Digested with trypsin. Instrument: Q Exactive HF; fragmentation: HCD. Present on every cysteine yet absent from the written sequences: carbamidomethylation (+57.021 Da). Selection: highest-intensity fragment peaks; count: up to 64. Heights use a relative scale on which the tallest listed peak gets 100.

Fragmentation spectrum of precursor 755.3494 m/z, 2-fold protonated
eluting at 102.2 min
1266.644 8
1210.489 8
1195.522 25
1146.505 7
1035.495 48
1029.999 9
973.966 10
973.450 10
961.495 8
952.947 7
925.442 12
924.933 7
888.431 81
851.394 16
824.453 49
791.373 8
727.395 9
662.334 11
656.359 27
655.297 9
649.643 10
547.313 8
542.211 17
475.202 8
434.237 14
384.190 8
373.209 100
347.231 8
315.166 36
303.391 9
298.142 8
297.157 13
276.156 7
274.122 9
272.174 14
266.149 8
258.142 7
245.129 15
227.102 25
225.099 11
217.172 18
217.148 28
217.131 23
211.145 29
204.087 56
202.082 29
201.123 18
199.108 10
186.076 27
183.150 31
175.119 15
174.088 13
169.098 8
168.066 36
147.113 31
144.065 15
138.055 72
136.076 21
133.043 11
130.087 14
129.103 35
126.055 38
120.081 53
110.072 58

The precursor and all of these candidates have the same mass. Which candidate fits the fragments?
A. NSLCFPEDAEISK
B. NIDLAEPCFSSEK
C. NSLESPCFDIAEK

Answer: A
Matching b and y ions: 11 for A, 2 for B and 5 for C.

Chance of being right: 0.99
Interpreted peaks: 120.081 -> immonium F, 129.103 -> y1-H2O, 130.087 -> y1-NH3, 133.043 -> immonium C(cam), 147.113 -> y1, 174.088 -> a2, 202.082 -> b2, 297.157 -> b3-H2O, 298.142 -> b3-NH3, 315.166 -> b3, 347.231 -> y3, 475.202 -> b4, 542.211 -> PEDAE internal, 547.313 -> y5, 655.297 -> PEDAEI internal, 662.334 -> y6, 791.373 -> y7, 888.431 -> y8, 1035.495 -> y9, 1195.522 -> y10